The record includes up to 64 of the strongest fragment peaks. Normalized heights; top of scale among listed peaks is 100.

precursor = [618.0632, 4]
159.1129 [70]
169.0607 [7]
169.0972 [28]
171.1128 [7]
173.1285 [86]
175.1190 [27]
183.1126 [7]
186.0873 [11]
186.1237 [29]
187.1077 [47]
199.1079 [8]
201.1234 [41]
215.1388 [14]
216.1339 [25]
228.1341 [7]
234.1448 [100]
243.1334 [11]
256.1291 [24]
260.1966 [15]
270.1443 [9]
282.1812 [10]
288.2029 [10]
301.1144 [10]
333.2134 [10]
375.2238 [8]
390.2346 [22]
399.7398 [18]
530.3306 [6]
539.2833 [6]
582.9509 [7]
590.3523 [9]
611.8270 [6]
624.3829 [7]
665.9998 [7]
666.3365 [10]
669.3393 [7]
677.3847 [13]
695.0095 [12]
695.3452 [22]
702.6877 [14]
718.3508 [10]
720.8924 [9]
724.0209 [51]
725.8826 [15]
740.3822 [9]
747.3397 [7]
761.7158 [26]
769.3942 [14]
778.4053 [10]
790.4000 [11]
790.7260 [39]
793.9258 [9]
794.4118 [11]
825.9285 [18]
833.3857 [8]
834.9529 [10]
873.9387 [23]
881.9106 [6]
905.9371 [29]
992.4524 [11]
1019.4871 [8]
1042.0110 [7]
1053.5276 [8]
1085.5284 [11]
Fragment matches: 234.14 y2, 333.21 y3, 390.23 y4, 590.35 y6, 677.38 y7, 611.83 y11(2+), 669.34 y12(2+), 725.88 y13(2+), 790.40 y14(2+), 825.93 y15(2+), 905.94 y16(2+), 666.00 y17(3+), 1042.01 y18(2+), 695.01 y18(3+), 1085.53 y19(2+), 724.02 y19(3+), 761.72 y20(3+), 790.73 y21(3+), 187.11 b2, 1019.49 b9, 216.13 y2-H2O, 793.93 y15-CH4SO(2+), 873.94 y16-CH4SO(2+), 1053.53 y19-CH4SO(2+), 169.10 b2-H2O, 282.18 b3-H2O, 159.11 a2, 171.11 int. LG, 173.13 int. SL-CO, 183.11 int. SL-H2O, 201.12 int. SL, 215.14 int. EI-CO, 243.13 int. EI, 666.34 y17(3+) iso1, 695.35 y18(3+) iso1
Potential peptides:
#1 VSLSSK[Carbamidomethyl]C[Carbamidomethyl]AEIDREM[Oxidation]ISSLGVSK | strong
Mods: carbamidomethylation on K6, carbamidomethylation on C7 and oxidation on M14
Theoretical neutral mass: 2468.2251 Da
Precursor error: -0.6 ppm
Share of listed intensity explained: 71%
Bond coverage: 16 of 21
Protein match: DNA repair protein RAD50 (RAD50, Q92878)
Residues: 127-148
Taxon: Homo sapiens

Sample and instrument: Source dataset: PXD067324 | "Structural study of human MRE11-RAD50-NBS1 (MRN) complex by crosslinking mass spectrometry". The sample was sourced from Homo sapiens. Conditions of this sample: material: purified recombinant MRN complex with ATM and DNA; strain: Expi293F (expression host); treatment: BS3 crosslinking with 80 bp dsDNA, ATP and ATM; extract: in-gel trypsin digest. Proteolytic enzyme: trypsin. Measurements were performed with Orbitrap Exploris 480 as the instrument. These are deconvoluted peaks, so an ion of higher charge, the precursor included, can appear at its 1+ m/z.